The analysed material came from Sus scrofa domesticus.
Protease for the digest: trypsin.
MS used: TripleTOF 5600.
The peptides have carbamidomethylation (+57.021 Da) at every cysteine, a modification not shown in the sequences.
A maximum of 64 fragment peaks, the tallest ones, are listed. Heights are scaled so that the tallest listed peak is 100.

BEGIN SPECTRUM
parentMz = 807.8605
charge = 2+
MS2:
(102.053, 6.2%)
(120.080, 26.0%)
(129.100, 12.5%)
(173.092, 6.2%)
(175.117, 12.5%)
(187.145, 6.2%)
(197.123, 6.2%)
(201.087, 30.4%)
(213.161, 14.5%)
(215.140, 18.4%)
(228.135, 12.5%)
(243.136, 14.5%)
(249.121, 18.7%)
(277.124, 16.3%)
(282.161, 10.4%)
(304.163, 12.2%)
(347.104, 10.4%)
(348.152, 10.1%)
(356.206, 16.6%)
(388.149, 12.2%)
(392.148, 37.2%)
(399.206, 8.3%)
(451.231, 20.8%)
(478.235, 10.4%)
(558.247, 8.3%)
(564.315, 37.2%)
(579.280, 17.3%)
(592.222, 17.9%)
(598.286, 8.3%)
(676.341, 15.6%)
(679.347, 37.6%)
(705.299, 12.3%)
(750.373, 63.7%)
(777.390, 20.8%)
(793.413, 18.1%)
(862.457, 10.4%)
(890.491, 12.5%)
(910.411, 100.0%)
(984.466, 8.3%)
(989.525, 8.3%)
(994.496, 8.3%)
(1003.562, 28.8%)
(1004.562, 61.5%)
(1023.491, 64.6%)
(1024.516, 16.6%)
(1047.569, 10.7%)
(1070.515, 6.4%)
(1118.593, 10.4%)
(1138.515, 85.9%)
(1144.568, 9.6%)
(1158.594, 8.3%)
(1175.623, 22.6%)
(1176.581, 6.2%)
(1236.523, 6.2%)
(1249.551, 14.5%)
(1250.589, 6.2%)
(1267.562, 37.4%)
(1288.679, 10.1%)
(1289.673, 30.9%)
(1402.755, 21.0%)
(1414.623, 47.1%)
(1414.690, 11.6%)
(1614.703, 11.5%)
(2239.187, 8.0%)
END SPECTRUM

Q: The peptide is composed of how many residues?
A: 13 amino acid residues.

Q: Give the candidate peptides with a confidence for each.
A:
1. AEFEDLCADLFER 99%

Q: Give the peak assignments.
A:
mz,ion
102.053,immonium E
120.080,immonium F
173.092,a2
175.117,y1
201.087,b2
304.163,y2
348.152,b3
451.231,y3
564.315,y4
592.222,b5
679.347,y5
705.299,b6
750.373,y6
910.411,y7
1023.491,y8
1138.515,y9
1249.551,y10-H2O
1267.562,y10
1414.623,y11
1614.703,precursor